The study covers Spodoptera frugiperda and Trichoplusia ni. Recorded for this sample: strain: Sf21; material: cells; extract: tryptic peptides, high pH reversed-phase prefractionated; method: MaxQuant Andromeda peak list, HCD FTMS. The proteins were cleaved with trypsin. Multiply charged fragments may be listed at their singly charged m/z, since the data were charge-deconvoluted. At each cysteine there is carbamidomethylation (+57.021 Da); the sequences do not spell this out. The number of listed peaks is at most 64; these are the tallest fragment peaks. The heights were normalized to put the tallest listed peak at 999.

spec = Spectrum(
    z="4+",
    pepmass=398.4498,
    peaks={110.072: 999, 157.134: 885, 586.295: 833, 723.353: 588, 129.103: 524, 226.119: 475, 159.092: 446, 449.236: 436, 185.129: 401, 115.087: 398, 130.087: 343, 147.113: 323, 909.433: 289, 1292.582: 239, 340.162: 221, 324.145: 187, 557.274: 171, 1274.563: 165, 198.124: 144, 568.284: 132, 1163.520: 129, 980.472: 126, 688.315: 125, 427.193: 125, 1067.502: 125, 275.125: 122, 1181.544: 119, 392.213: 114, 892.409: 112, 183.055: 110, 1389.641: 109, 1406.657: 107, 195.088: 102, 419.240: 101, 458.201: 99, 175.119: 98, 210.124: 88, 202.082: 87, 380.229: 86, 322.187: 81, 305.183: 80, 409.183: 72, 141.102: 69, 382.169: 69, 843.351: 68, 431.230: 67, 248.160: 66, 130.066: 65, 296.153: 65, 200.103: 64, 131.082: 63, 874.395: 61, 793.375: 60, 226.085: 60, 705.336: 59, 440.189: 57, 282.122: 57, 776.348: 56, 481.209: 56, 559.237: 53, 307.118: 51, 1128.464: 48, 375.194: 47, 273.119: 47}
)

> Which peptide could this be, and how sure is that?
{"LAPQNSAWHHGSGTK": "confident, 99%"}

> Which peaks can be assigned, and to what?
imm. H at 110.072, a2 at 157.134, y6 at 586.295, y7 at 723.353, y1-H2O at 129.103, internal PQ at 226.119, imm. W at 159.092, y5 at 449.236, b2 at 185.129, y1-NH3 at 130.087, y1 at 147.113, y8 at 909.433, y12-NH3 at 1292.582, internal PQN at 340.162, internal WH at 324.145, internal PQ-CO at 198.124, y6-H2O at 568.284, y9 at 980.472, internal PQNS at 427.193, y10 at 1067.502, internal HH at 275.125, y11 at 1181.544, y4 at 392.213, y8-NH3 at 892.409, y13-NH3 at 1389.641, y13 at 1406.657, internal HG at 195.088, internal NS at 202.082, y3 at 305.183, y5-H2O at 431.230, y2 at 248.160, internal WH-CO at 296.153, y7-H2O at 705.336, internal HGS at 282.122, internal NSA at 273.119

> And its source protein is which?
Eukaryotic translation initiation factor 4 gamma 3 isoform X1 (LOC118281452, A0A9R0DKE6, Spodoptera frugiperda), residues 1357 to 1371 (not unique: other genes encoding it, 1).

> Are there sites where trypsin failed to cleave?
No missed sites.

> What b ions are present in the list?
b2.